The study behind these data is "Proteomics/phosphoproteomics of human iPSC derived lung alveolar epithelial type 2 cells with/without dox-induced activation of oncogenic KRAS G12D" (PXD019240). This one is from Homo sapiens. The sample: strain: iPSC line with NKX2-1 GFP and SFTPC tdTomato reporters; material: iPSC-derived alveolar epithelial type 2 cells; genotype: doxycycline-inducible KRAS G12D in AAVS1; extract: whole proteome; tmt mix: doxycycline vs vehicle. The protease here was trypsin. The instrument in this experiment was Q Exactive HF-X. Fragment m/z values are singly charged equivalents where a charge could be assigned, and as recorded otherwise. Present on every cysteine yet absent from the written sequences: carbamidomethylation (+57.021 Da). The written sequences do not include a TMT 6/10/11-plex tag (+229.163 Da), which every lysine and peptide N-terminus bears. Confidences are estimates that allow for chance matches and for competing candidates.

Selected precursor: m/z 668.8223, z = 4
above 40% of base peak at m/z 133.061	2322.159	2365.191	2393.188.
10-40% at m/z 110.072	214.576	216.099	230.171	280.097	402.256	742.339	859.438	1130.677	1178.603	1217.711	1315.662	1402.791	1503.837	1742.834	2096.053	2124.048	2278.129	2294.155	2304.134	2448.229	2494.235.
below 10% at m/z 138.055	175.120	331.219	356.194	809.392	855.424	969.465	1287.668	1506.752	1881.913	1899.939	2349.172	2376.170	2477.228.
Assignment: TAPSGSEYRHPGASDRPQPTAM(+15.99)N
ID confidence: 0.90
Calculated mass: 2671.2612 Da
Intensity explained: 70%
Protein's organism: Homo sapiens
Termini: one end was not made by the enzyme
Explained peaks: 110.072 -> H immonium | 133.061 -> y1 | 216.099 -> y2-CH4SO | 230.171 -> whole tag | 280.097 -> y2 | 331.219 -> b1 | 402.256 -> b2 | 859.438 -> b7 | 1178.603 -> b9 | 1287.668 -> a10 | 1315.662 -> b10 | 1742.834 -> b15 | 1881.913 -> b16-NH3 | 2096.053 -> a18 | 2124.048 -> b18 | 2294.155 -> a20 | 2304.134 -> b20-H2O | 2322.159 -> b20 | 2365.191 -> a21 | 2376.170 -> b21-NH3 | 2393.188 -> b21